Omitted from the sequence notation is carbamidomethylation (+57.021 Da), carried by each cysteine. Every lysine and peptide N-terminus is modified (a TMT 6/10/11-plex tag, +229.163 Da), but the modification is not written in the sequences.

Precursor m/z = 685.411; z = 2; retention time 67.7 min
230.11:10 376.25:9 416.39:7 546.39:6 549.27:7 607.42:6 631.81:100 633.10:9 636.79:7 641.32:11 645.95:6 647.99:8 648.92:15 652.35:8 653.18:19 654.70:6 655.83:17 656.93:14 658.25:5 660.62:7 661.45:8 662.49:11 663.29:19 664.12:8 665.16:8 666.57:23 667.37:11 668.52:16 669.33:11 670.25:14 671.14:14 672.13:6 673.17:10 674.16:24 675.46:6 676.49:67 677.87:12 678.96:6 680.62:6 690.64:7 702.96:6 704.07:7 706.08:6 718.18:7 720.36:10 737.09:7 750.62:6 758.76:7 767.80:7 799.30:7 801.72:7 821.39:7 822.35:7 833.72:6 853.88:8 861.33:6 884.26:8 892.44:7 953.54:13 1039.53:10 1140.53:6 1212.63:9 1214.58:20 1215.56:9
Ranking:
1. TFATSSGLK [90%]
Theoretical neutral mass: 1368.8019 Da
Share of listed intensity explained: 16%
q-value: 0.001
Order taken from the database: G7-L8
Fragment annotation:
m/z 376.25: y1
m/z 546.39: y3
m/z 720.36: y5
m/z 821.39: y6
m/z 892.44: y7
m/z 1039.53: y8
m/z 549.27: b3
m/z 676.49: prec-18^2

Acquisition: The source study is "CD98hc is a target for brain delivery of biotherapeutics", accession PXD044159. The biological material was derived from Homo sapiens. Digestion: trypsin. Instrument: Orbitrap Fusion (fragmentation by CID). Fragment tolerance: 0.5 m/z.